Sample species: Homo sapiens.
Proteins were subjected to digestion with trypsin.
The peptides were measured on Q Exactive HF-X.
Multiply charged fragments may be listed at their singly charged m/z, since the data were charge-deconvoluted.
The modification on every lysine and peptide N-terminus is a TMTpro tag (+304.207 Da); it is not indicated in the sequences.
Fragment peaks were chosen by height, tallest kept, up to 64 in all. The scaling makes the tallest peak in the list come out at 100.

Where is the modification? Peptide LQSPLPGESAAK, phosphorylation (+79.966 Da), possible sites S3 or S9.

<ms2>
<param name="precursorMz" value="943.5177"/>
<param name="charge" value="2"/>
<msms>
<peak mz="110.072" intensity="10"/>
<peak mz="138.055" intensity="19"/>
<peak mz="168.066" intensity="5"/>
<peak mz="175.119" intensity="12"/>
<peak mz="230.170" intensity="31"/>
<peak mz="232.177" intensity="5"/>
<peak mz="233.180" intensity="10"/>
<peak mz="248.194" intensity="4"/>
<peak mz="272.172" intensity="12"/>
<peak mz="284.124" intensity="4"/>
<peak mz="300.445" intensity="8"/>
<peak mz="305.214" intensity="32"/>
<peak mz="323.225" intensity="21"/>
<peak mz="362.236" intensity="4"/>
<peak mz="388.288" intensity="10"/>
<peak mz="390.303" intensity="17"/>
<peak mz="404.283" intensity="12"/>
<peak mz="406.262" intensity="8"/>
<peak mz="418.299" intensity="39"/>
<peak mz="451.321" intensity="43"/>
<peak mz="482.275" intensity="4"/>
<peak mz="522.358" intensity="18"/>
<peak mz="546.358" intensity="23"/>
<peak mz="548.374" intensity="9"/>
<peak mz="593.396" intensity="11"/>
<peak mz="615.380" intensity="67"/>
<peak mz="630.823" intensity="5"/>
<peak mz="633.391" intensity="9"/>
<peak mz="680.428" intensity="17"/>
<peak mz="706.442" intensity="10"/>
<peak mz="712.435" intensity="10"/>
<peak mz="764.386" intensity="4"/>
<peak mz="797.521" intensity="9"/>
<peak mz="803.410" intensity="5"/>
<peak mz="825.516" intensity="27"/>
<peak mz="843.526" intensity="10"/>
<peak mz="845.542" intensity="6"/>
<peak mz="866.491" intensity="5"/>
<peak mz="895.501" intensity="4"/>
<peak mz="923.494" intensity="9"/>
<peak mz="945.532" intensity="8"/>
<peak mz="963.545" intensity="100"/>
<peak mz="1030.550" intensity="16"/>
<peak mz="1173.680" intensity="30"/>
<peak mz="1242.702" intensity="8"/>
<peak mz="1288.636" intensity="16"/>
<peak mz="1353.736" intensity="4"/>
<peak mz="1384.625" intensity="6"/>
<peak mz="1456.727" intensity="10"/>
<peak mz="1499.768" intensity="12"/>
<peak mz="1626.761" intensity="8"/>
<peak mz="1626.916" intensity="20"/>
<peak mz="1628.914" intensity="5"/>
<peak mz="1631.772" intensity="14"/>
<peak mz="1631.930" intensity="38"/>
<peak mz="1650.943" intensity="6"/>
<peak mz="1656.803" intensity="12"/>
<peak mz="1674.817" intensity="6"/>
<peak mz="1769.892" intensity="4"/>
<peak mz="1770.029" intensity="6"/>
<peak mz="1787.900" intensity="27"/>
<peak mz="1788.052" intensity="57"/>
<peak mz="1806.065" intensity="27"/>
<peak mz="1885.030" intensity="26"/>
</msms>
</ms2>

Fits S3, not S9: y4 at 680.428, y7 at 963.545 and y9 at 1173.680. The site is S3: LQS[+79.9663]PLPGESAAK.

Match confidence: secure, 99%
Ions assigned: 451.321 (y1), 522.358 (y2), 593.396 (y3), 680.428 (y4), 866.491 (y6), 963.545 (y7), 482.275 (y7^2+), 1173.680 (y9), 418.299 (b1), 546.358 (b2), 923.494 (b5), 945.532 (y7-H2O), 1242.702 (y10-H3PO4), 615.380 (b3-H3PO4), 712.435 (b4-H3PO4), 825.516 (b5-H3PO4), 390.303 (a1), 895.501 (a5), 284.124 (int. PGE), 305.214 (intact tag)